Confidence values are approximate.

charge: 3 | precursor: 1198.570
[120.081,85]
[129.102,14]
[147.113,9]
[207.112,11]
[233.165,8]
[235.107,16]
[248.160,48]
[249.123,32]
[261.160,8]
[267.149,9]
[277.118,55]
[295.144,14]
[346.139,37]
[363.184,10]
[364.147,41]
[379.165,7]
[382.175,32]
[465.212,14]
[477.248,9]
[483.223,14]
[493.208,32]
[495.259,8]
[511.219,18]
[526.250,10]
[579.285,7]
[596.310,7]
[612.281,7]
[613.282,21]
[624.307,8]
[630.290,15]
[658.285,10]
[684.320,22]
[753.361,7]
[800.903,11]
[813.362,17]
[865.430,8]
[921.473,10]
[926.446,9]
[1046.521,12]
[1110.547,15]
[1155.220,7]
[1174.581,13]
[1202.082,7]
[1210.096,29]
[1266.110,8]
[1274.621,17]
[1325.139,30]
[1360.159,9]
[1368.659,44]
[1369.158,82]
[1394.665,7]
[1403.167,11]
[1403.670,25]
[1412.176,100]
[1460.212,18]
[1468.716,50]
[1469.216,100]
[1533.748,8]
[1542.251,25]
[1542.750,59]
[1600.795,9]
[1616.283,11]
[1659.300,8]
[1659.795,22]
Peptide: FESFFLSSTEAQQSYLQGFSRNILEASYDTK
Est. probability: 0.99
Modified residues: none | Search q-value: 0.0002 | Residues whose order the peaks leave open: F1-E2, S14-Y15, L16-Q17, G18-I23
Ion assignments:
120.08  imm. F
129.10  y1-18
147.11  y1
207.11  SF-28 internal
233.17  FL-28 internal
235.11  SF internal
248.16  y2
249.12  a2
261.16  FL internal
267.15  FF-28 internal
277.12  b2
295.14  FF internal
346.14  b3-18
363.18  y3
364.15  b3
382.18  SFF internal
483.22  a4
493.21  b4-18
495.26  SFFL internal
511.22  b4
526.25  y4
613.28  y5
630.29  a5
658.29  b5
684.32  y6
753.36  b6-18
800.90  y14^2+
813.36  y7
921.47  y16^2+
926.45  y8
1046.52  y18^2+
1110.55  y19^2+
1174.58  y20^2+
1210.10  y21^2+
1266.11  y22-17^2+
1274.62  y22^2+
1325.14  y23^2+
1368.66  y24^2+
1369.16  y24^2+ iso1
1403.17  y25-18^2+
1403.67  y25-17^2+
1412.18  y25^2+
1460.21  y26-17^2+
1468.72  y26^2+
1469.22  y26^2+ iso1
1533.75  y27-17^2+
1542.25  y27^2+
1542.75  y27^2+ iso1
1600.80  y14
1659.30  y29^2+
1659.80  y29^2+ iso1

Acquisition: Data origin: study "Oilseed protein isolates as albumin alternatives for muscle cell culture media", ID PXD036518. Sample details: organism: Glycine max; material: soybean protein isolate; extract: alkaline extraction, acid precipitation, soluble at pH 7.2, ultrafiltration 3 kDa. The peptides result from digestion with trypsin. Acquired on Orbitrap Exploris 480 with HCD.